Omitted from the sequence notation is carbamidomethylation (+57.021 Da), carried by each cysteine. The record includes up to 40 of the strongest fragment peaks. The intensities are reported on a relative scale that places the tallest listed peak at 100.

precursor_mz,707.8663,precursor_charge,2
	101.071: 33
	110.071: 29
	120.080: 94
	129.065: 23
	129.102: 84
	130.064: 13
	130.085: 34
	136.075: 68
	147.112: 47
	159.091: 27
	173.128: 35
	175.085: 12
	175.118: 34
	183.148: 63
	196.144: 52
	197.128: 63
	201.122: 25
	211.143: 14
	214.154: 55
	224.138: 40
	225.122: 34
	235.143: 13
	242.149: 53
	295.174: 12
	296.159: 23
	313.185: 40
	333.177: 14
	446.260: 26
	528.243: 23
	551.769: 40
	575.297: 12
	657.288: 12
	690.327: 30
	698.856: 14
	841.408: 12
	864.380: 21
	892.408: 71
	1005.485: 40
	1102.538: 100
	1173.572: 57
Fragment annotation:
a1: 101.071
y1-18: 129.102
y1-17: 130.085
y1: 147.112
W immonium: 159.091
internal-PI-28: 183.148
internal-PI: 211.143
a2: 214.154
b2-18: 224.138
b2-17: 225.122
b2: 242.149
b3-18: 295.174
b3-17: 296.159
b3: 313.185
y3: 333.177
y4: 446.260
internal-PIW[Oxidation]D: 528.243
y9(2+): 551.769
y5: 575.297
internal-PIW[Oxidation]DE: 657.288
y6: 690.327
precursor-18(2+): 698.856
y7: 892.408
y8: 1005.485
y9: 1102.538
y10: 1173.572
First choice: QLAPIW[Oxidation]DELGEK, 90%
PTMs: oxidation on W6
Theoretical neutral mass: 1413.7140 Da
Bond coverage: 9 of 11
Protein's organism: Mytilus edulis
Observed mass: 1413.718 Da

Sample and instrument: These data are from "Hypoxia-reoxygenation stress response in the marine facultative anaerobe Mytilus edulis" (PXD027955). The sample was prepared from Mytilus edulis. Recorded for this sample: material: digestive gland mitochondria; extract: phosphoprotein enrichment; treatment: normoxic control. Protein cleavage by trypsin. Measurements were performed with Q Exactive as the instrument.